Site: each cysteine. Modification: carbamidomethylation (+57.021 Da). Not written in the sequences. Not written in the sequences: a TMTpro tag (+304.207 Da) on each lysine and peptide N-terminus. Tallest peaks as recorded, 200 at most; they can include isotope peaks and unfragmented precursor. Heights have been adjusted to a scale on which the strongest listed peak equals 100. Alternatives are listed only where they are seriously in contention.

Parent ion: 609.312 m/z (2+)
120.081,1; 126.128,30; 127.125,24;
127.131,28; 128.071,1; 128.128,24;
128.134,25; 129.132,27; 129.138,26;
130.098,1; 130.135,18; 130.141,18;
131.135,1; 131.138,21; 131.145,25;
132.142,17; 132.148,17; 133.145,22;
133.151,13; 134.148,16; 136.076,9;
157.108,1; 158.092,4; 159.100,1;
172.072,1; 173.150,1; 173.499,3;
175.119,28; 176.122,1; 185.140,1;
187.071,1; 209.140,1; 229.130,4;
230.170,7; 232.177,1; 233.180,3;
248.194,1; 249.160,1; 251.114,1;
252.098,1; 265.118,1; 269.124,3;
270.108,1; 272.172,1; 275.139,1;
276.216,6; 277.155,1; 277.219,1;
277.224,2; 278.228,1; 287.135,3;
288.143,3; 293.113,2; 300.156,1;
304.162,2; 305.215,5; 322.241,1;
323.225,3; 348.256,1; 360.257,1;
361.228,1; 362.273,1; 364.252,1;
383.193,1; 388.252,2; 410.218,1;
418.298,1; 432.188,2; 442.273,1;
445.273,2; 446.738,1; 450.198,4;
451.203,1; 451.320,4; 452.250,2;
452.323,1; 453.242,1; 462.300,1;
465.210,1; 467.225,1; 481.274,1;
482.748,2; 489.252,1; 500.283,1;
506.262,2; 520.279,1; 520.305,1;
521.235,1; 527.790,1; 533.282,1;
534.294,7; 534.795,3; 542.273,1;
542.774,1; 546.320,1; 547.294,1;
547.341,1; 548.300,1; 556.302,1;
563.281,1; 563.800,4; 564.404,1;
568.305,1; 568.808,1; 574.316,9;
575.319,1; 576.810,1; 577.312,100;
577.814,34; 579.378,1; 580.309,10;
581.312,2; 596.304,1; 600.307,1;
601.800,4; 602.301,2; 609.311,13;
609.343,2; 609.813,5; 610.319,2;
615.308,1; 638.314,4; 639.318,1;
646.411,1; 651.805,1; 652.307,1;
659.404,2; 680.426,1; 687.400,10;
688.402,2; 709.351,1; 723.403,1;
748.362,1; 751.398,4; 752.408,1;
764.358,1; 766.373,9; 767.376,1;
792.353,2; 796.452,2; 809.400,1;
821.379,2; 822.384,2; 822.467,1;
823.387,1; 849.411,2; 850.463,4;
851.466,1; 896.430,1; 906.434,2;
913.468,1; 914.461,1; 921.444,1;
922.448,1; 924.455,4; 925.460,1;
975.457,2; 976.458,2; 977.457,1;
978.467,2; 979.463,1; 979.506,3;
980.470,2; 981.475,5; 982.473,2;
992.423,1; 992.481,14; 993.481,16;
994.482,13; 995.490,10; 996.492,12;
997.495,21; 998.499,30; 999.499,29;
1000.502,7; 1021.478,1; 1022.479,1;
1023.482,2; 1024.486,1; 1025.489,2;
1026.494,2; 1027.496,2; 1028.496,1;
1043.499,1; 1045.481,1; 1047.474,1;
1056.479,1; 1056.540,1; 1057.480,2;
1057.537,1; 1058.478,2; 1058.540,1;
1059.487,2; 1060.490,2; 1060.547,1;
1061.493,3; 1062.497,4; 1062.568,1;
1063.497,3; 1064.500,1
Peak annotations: y1 +R (175.119) | y2 +E (304.162) | y3 +Y (467.225) | y4 +L (580.309) | y5 +E (709.351) | y6 +G (766.373) | b1 +M[Oxidation] (452.250) | b3 +GE (638.314) | b4 +L (751.398) | b6 +YE (1043.499) | y1-H2O (157.108) | y1-NH3 (158.092) | y2-NH3 (287.135) | y3-NH3 (450.198) | y4-NH3 (563.281) | y6-H2O (748.362) | b2-CH4SO (445.273) | b3-CH4SO (574.316) | b4-CH4SO (687.400) | b5-CH4SO (850.463) | b6-CH4SO (979.506) | b6-H2O (1025.489) | a2 (481.274) | a4 (723.403) | precursor-CH4SO(2+) (577.312) | precursor-H2O(2+) (600.307) | precursor(2+) (609.311) | imm. Y (136.076) | tag ion (305.215) | tag reporter (126.128) | tag reporter (127.125) | tag reporter (127.131) | tag reporter (128.128) | tag reporter (128.134) | tag reporter (129.132) | tag reporter (129.138) | tag reporter (130.135) | tag reporter (130.141) | tag reporter (131.135) | tag reporter (131.138) | tag reporter (131.145) | tag reporter (132.142) | tag reporter (132.148) | tag reporter (133.145) | tag reporter (133.151) | tag reporter (134.148) | y1 13C (176.122) | y3-NH3 13C (451.203) | b3-CH4SO 13C (575.319) | precursor-CH4SO(2+) 13C (577.814) | y4 13C (581.312) | precursor(2+) 13C (609.813) | precursor(2+) 13C2 (610.319) | b3 13C (639.318) | b4-CH4SO 13C (688.402) | y6 13C (767.376) | b5-CH4SO 13C (851.466) | b6-H2O 13C (1026.494) | b6-H2O 13C2 (1027.496) | b6-H2O 13C3 (1028.496)
Peptide candidates:
#1 M[Oxidation]GELYER (98%)
Mods: oxidation on M1 | Elemental formula: C46[13C]7H85N11[15N]2O17S | Calculated mass: 1216.6083 Da | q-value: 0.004 | From protein: Neurofilament heavy polypeptide (Nefh, P16884) | Protein positions: 138-144 | Protein's organism: Rattus norvegicus

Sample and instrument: Origin (species): Rattus norvegicus. Recorded for this sample: material: whole brain. Proteins were proteolysed with trypsin. Fragmentation was carried out by HCD, with Orbitrap Fusion as the instrument.